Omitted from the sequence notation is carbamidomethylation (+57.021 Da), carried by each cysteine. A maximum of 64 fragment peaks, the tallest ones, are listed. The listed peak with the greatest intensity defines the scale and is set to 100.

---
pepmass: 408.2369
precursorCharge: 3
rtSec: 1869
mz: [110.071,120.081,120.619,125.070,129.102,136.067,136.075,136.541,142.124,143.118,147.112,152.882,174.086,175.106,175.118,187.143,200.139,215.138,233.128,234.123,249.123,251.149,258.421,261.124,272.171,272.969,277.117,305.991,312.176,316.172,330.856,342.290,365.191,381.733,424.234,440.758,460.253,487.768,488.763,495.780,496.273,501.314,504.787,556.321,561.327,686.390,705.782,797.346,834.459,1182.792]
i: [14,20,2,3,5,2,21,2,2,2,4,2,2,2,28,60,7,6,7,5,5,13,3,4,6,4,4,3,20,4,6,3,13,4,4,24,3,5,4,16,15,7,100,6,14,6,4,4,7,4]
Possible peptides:
* TLQVLRAEHR - very high
Chemical formula: C52H91N19O15
Mass error: -4.4 ppm
Source protein: Protein chibby homolog 2 (CBY2, Q8NA61)
Protein positions: 382-391
Protein's organism: Homo sapiens
Measured neutral mass: 1221.689 Da
Fragment ions: y1 (175.118), y2 (312.176), y7^2+ (440.758), y8^2+ (504.787), y9^2+ (561.327), b2 (215.138), y8-H2O^2+ (495.780), y8-NH3^2+ (496.273), a2 (187.143), imm H (110.071)

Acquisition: The material is from Homo sapiens. Cleaved with trypsin. Fragmented using HCD.